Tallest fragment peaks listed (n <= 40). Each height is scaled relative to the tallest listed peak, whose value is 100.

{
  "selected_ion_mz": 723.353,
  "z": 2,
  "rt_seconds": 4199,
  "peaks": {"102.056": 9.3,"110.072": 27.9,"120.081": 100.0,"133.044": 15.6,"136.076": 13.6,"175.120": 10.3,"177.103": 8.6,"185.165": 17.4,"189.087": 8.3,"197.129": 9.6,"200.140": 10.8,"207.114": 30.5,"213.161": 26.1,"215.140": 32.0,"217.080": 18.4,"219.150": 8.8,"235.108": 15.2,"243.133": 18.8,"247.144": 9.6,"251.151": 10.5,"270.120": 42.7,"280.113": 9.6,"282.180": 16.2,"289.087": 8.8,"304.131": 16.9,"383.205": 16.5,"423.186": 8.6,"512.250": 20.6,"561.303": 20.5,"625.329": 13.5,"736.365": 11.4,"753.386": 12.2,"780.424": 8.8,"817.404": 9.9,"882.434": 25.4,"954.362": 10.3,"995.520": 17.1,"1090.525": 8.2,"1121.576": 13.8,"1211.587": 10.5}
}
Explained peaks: 102.056 = imm. E, 110.072 = imm. H, 120.081 = imm. F, 189.087 = int. SE-CO, 207.114 = a2, 215.140 = int. EL-CO, 217.080 = int. SE, 235.108 = b2, 243.133 = int. EL, 251.151 = int. LH, 270.120 = y2, 304.131 = b3-H2O, 383.205 = y3, 512.250 = y4, 625.329 = y5, 736.365 = y6-NH3, 753.386 = y6, 882.434 = y7, 995.520 = y8, 1211.587 = y10
Ranked matches: {"FSSELEQIELHN": "99%"}
Explained intensity: 65%
Cleavages seen: 8 of 11
From protein: Translation machinery-associated protein 16 (TMA16, Q96EY4)
Organism: Homo sapiens
Neutral mass: 1444.691 Da
Residues whose order the peaks leave open: F1-S2, S3-E4, H11-N12

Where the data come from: Sample species: Homo sapiens. The study measures proteins newly made in response to brain-derived neurotrophic factor by combining azidohomoalanine labelling and click-chemistry enrichment (BONCAT) with SILAC (BONLAC). These runs are HEK cell experiments, analysed as BONCAT-enriched and whole-lysate samples in forward and reverse (label swap) SILAC setups, each fractionated by HILIC. Conditions of this sample: material: cultured cells; fraction: HILIC fraction 08. These are HCD spectra.